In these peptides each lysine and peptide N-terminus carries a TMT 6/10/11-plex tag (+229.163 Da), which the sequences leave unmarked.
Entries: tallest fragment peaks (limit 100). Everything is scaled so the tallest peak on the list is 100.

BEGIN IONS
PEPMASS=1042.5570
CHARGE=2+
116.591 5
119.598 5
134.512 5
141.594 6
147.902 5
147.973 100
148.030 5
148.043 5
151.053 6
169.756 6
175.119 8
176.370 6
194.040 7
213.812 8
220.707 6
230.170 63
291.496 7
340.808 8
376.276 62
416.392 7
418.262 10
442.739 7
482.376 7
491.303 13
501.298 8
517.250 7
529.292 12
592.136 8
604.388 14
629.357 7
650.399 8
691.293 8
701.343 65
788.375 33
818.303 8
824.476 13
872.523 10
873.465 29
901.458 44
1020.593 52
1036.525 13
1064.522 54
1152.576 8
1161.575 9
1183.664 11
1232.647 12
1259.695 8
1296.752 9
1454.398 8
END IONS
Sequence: GGGQGDSLYPVGYLDK
Estimated probability: 99%
Lower-ranked matches: none
Molecular formula: C88[13C]8H148N20[15N]2O29; Mass error: +0.1 ppm; Matched intensity: 61%; Bonds covered: 10 of 15; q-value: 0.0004; Residues whose order the peaks leave open: G1-Q4, G5-D6, G12-Y13
Fragment annotation: cleaved tag 230.170, y1 376.276, y2 491.303, a4 501.298, b4 529.292, y3 604.388, b6 701.343, b7 788.375, y5 824.476, a8 873.465, b8 901.458, y7 1020.593, a9 1036.525, b9 1064.522, b10 1161.575, y8 1183.664, y9 1296.752

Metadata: The sample originates from Canis lupus familiaris. The digestion used trypsin. Which instrument? Orbitrap Fusion Lumos.